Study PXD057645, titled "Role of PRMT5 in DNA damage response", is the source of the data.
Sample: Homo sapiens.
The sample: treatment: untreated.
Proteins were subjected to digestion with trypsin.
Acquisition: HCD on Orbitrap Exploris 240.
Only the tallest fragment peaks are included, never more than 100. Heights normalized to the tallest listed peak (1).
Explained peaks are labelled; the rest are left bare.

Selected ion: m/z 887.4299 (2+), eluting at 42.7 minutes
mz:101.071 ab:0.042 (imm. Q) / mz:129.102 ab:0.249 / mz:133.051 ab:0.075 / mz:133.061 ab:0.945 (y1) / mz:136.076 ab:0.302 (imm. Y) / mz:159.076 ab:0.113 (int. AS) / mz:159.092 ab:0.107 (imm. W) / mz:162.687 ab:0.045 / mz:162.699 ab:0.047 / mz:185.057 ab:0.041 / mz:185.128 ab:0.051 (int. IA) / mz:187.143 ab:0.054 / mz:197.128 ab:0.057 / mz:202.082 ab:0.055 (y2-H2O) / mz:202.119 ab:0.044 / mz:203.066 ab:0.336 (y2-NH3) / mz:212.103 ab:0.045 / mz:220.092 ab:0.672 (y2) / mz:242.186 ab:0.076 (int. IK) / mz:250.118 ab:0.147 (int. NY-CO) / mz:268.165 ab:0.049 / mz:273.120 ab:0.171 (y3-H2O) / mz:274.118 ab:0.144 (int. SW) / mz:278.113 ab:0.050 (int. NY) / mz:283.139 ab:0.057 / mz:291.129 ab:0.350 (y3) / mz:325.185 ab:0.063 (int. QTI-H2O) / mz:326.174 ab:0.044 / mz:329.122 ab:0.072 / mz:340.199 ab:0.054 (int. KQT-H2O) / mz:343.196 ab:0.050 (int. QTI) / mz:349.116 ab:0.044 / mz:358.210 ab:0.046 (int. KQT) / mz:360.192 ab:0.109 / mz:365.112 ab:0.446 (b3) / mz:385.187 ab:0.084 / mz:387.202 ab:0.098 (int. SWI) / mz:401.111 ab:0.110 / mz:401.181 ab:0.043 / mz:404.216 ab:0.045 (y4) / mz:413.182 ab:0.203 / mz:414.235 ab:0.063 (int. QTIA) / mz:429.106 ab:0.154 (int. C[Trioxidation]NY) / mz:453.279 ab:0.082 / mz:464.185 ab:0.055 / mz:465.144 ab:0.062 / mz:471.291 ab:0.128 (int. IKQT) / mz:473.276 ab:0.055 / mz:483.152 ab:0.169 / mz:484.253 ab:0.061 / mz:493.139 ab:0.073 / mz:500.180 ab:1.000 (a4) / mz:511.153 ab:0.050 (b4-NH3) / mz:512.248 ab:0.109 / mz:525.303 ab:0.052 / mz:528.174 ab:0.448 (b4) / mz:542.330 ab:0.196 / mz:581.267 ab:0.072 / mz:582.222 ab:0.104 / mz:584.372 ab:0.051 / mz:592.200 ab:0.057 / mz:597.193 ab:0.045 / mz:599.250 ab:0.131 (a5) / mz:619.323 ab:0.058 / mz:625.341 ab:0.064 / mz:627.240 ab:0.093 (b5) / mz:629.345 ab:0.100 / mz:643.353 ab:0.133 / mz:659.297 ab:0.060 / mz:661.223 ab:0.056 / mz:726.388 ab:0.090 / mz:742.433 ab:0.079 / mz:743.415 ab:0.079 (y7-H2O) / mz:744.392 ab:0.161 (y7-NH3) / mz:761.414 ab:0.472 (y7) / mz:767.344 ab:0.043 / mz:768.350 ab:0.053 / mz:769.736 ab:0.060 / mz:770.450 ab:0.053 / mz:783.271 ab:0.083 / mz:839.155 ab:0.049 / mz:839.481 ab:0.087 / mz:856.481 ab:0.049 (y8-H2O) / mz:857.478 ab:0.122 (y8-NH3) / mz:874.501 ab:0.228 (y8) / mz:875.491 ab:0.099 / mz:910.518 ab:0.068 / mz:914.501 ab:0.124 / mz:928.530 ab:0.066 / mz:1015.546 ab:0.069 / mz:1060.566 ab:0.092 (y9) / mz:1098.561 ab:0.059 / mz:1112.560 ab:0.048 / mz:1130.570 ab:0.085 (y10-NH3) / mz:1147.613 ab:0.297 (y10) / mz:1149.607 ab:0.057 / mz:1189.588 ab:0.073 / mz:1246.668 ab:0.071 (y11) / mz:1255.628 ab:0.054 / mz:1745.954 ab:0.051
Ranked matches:
1) VC[Trioxidation]NYVSWIKQTIASN	probable
PTMs: trioxidation on C2; Calculated mass: 1772.8403 Da; Matched intensity: 64%; Cleavages seen: 10 of 14; Protein match: Serine protease 1 (PRSS1, P00760); Residues: 232-246; Taxon: Bos taurus